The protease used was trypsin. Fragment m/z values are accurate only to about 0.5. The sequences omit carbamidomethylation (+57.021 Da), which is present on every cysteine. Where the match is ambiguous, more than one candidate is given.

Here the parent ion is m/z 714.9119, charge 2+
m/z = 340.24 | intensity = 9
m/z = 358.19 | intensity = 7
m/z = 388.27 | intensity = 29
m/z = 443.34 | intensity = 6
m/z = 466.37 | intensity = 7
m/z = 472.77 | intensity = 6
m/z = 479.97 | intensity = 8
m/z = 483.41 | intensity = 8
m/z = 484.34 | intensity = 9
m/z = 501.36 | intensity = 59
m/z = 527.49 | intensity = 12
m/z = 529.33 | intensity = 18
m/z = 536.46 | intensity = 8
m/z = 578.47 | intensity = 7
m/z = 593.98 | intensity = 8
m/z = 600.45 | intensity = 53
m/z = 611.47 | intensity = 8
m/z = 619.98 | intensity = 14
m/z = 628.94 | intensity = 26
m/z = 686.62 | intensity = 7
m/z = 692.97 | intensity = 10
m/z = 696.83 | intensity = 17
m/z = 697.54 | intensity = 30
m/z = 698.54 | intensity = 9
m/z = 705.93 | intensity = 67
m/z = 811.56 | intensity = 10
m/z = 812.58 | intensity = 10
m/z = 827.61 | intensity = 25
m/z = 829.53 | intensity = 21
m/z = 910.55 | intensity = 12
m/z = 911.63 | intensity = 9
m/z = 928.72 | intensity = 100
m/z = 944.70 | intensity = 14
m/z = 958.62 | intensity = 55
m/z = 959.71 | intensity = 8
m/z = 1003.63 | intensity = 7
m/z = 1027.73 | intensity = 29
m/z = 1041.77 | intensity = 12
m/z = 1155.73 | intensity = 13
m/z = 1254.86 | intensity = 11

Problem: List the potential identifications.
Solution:
* TATQVTNIVLNVR (prob. 0.99)

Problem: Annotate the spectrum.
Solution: y3 (388.27); y4-H2O or b5-H2O (483.41); b5-NH3 or y4-NH3 (484.34); y4 or b5 (501.36); y10++ (578.47); y5 (600.45); y11-H2O++ (619.98); y11++ (628.94); precursor-H2O++ (705.93); b8-H2O (811.56); y7 (827.61); b8 (829.53); b9-H2O (910.55); y8 (928.72); y9 (1027.73); b10 (1041.77); y10 or b11 (1155.73); b12 (1254.86)